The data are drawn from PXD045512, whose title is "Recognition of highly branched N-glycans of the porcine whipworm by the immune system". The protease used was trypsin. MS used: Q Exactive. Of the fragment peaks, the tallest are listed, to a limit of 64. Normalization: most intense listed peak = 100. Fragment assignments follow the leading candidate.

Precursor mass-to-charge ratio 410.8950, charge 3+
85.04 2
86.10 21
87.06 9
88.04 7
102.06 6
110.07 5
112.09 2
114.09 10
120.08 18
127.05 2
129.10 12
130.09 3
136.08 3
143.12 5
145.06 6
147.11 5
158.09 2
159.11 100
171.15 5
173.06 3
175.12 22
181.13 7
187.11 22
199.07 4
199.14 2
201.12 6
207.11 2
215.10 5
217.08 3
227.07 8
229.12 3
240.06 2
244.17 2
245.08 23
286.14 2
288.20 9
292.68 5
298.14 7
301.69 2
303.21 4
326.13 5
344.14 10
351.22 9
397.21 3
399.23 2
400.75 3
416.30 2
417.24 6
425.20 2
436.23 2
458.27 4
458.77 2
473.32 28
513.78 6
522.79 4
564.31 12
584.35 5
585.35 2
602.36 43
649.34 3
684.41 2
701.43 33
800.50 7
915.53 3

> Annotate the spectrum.
y1 (175.12), y2 (303.21), y3 (416.30), y4 (473.32), y5 (602.36), y5²⁺ (301.69), y6 (701.43), y6²⁺ (351.22), y7 (800.50), y7²⁺ (400.75), y8 (915.53), y8²⁺ (458.27), y9²⁺ (522.79), b2 (187.11), y1-NH3 (158.09), y5-H2O (584.35), y5-H2O²⁺ (292.68), y6-NH3 (684.41), y9-H2O²⁺ (513.78), b3-H2O (298.14), a2 (159.11), int. VV-CO (171.15), int. VV (199.14), int. VE-CO (201.12), int. DV (215.10), int. ED-CO (217.08), int. ED-H2O (227.07), int. VE (229.12), int. ED (245.08), int. VEG (286.14), int. VED-H2O (326.13), int. VED (344.14), immonium L/I (86.10), immonium D (88.04), immonium E (102.06), immonium R-NH3 (112.09)

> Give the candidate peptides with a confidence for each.
  SVEDVVEGLKR, 99%

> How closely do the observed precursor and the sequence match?
Theory gives m/z 410.8945; the error is then +1.3 ppm.

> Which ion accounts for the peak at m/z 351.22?
For m/z 351.22, the assignment is y6²⁺: the last 6 residues (VEGLKR), charge 2+.

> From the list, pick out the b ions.
b2.